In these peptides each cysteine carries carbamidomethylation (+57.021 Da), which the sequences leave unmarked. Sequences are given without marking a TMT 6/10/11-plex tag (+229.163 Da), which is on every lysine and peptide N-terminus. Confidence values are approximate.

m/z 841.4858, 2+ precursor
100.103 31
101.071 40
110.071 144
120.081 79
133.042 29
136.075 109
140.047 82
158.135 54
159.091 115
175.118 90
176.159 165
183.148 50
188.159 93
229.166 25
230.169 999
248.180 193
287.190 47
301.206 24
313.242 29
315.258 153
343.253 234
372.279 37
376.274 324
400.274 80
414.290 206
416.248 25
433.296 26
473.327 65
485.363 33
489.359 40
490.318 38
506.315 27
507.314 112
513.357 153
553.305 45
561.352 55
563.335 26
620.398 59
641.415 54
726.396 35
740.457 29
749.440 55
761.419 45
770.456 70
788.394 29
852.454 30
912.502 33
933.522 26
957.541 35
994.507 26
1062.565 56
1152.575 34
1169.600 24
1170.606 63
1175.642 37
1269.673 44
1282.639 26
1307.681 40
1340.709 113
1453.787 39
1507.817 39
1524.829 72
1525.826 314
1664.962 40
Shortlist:
* IAVQEYEIMK 0.99
PTMs: only the fixed ones | Theoretical neutral mass: 1680.9526 Da | Matched intensity: 51% | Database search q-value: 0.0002 | Source protein: Protein kinase domain-containing protein (NEMVEDRAFT_v1g205307, A7S1E1) | Order not fixed by the main ion series: none
Matched peaks: 376.274: y1, 507.314: y2, 620.398: y3, 749.440: y4, 912.502: y5, 1169.600: y7, 343.253: b1, 414.290: b2, 513.357: b3, 641.415: b4, 770.456: b5, 933.522: b6, 1062.565: b7, 1175.642: b8, 1152.575: y7-NH3, 315.258: a1, 485.363: a3, 101.071: imm(Q), 136.075: imm(Y), 230.169: intact tag

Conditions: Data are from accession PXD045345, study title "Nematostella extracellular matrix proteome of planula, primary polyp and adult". Origin (species): Nematostella vectensis. Sample details: material: decellularized mesoglea (extracellular matrix). Peptides were produced with trypsin as the protease. The peptides were measured on Q Exactive.